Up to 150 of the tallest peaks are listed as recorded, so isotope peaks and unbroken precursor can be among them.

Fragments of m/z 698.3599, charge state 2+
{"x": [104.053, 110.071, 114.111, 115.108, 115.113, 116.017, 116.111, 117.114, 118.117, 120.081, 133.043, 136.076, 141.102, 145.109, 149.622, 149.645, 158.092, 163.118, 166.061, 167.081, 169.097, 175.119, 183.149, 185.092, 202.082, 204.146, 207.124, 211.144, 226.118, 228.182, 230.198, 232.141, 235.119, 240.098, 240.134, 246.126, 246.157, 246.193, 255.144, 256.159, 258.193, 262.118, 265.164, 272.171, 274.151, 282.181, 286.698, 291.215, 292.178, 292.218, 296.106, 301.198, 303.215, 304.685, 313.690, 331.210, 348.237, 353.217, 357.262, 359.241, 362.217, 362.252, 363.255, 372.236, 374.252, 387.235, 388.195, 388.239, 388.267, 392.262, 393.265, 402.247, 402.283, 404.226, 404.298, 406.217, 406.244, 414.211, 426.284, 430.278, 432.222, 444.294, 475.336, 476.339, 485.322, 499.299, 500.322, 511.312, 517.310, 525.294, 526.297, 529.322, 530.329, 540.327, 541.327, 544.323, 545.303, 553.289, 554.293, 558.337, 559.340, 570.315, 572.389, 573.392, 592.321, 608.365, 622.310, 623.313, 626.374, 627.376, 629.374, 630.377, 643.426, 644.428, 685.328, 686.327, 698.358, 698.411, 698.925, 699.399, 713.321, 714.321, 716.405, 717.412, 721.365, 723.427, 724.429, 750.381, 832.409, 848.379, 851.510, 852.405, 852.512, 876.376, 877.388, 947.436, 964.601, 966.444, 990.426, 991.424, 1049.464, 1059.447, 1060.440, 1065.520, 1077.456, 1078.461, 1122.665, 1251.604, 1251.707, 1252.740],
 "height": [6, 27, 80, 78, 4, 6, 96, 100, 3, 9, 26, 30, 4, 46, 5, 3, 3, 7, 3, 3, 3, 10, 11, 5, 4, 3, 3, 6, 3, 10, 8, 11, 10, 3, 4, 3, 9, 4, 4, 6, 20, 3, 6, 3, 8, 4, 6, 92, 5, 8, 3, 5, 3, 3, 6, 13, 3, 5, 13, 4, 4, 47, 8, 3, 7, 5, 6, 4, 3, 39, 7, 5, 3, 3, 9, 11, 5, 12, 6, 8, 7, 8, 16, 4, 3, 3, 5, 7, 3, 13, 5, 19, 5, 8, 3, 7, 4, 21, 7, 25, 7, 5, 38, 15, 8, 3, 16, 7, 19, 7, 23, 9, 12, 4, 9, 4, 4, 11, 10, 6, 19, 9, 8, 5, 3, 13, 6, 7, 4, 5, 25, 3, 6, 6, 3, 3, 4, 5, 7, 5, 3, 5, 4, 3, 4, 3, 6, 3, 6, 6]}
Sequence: [iTRAQ4plex]-SVVNMEWDK[iTRAQ4plex] [high]
Modified residues: an iTRAQ 4-plex tag on the N-terminus and an iTRAQ 4-plex tag on K9
Chemical formula: C56[13C]6H98N14[15N]2O18S
Bonds covered: 8 of 8
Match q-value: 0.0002
Protein: Bifunctional glutamate/proline--tRNA ligase (Eprs1, Q8CGC7)
Precursor neutral mass: 1394.705 Da
Residues the ladder does not order: none
Fragment assignments:
- 104.053: imm(M)
- 114.111: reporter
- 115.108: reporter
- 115.113: reporter
- 116.111: reporter
- 117.114: reporter
- 118.117: reporter iso1
- 145.109: intact tag
- 204.146: a1
- 232.141: b1
- 291.215: y1
- 292.218: y1 iso1
- 303.215: a2
- 331.210: b2
- 402.283: a3
- 406.244: y2
- 430.278: b3
- 544.323: b4
- 592.321: y3
- 698.358: parent++
- 721.365: y4
- 852.405: y5
- 966.444: y6
- 1065.520: y7

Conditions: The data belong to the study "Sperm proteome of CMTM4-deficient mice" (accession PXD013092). The sample comes from Mus musculus. Experimental condition: material: sperm; itraq mix: Cmtm4 knockout and wild type. Proteins were subjected to digestion with trypsin. The peptides were measured on Q Exactive.